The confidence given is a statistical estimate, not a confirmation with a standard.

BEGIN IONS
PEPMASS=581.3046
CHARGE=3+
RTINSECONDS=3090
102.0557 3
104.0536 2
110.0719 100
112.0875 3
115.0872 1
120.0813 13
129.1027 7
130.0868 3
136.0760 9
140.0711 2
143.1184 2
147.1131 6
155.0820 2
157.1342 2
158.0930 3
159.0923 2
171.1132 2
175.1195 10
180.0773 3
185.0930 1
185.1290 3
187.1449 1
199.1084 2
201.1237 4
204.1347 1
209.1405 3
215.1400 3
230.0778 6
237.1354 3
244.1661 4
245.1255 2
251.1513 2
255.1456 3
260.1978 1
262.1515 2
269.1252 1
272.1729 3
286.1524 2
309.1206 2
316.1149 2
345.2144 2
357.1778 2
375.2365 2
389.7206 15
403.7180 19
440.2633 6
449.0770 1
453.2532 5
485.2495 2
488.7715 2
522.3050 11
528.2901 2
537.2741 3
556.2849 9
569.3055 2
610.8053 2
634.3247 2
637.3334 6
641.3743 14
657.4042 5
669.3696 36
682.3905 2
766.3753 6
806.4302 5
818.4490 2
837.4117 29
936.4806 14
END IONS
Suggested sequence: ERQAALHVAEDFISR
Probability: 99%
Runners-up: none close
Calculated monoisotopic mass: 1740.8907 Da
Mass error: +0.7 ppm
Protein match: Macrophage-capping protein (CAPG, A0A3Q2H7R9)
Protein positions: 411-425
Precursor neutral mass: 1740.892 Da
Order not shown by the fragments: E1-R2, Q3-A4
Fragment matches: immonium H at 110.0719, b6 at 669.3696, y7 at 837.4117, b7 2+ at 403.7180, y8 at 936.4806, a6 at 641.3743, immonium F at 120.0813, y4 at 522.3050, y1 at 175.1195, b5 at 556.2849, y6 at 766.3753, y5 at 637.3334, b8 2+ at 453.2532, b7 at 806.4302, IS internal at 201.1237, a1 at 102.0557, HV internal at 237.1354, y1-NH3 at 158.0930, HV-CO internal at 209.1405, AL internal at 185.1290, immonium R-NH3 at 112.0875, y9 2+ at 537.2741, LH internal at 251.1513, b9 2+ at 488.7715, AL-CO internal at 157.1342, b11 2+ at 610.8053, a5 at 528.2901, AED internal at 316.1149, VA-CO internal at 143.1184, y2 at 262.1515, b4 at 485.2495, y3 at 375.2365, b2 at 286.1524, y2-NH3 at 245.1255, VA internal at 171.1132, b2-NH3 at 269.1252

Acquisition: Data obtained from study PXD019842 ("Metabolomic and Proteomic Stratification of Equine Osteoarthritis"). The sample was prepared from Equus caballus. Conditions of this sample: material: synovial fluid; extract: ProteoMiner depleted. The peptides come from proteins digested with trypsin. The instrument in this experiment was Q Exactive.